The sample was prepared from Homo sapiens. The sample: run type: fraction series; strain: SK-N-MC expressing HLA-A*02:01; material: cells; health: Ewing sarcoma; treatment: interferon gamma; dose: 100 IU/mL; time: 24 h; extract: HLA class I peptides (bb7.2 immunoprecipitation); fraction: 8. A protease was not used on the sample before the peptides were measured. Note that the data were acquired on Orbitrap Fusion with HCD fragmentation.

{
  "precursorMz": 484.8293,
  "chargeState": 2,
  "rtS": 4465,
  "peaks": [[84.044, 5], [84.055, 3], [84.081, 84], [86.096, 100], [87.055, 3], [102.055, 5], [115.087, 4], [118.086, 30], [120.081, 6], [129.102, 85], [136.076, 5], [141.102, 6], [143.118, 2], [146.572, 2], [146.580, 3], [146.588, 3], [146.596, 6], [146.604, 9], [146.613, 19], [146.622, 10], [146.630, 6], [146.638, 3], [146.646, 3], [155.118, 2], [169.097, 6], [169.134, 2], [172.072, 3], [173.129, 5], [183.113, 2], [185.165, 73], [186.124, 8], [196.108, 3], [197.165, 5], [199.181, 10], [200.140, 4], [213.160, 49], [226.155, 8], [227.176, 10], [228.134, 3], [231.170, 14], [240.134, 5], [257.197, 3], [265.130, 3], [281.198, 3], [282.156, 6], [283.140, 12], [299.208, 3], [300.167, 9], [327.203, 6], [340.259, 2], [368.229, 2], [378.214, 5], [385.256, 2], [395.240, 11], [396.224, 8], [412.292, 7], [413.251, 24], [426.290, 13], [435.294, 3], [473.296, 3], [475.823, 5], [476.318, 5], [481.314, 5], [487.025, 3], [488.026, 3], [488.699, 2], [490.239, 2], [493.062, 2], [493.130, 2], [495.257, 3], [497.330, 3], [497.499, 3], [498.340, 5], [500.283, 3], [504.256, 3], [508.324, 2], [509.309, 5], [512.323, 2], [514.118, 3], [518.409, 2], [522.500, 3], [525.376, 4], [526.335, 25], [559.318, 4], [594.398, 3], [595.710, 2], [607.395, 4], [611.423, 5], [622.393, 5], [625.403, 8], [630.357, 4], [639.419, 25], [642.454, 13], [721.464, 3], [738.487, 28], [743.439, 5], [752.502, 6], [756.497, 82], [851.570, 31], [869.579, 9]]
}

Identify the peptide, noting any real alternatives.
#1 VLNGKLLLV (prob. 99%)

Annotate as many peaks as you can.
mz,ion
118.086,y1
231.170,y2
642.454,y6
756.497,y7
869.579,y8
435.294,y8++
213.160,b2
327.203,b3
512.323,b5
625.403,b6
738.487,b7
851.570,b8
426.290,b8++
607.395,b6-H2O
721.464,b7-NH3
185.165,a2
299.208,a3
475.823,precursor-H2O++
476.318,precursor-NH3++
172.072,NG internal
186.124,GK internal
199.181,LL-CO internal
200.140,LN-CO internal
227.176,LL internal
228.134,LN internal
300.167,NGK internal
340.259,LLL internal
412.292,GKLL internal
413.251,LNGK internal
84.081,imm. K-NH3
86.096,imm. L/I
87.055,imm. N

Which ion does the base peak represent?
The peak at m/z 86.096 belongs to imm. L/I, i.e. the immonium ion of leucine or isoleucine.

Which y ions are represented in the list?
y1, y2, y6, y7 and y8.

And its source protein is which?
tRNA wybutosine-synthesizing protein 4 (LCMT2, O60294), residues 593 to 601.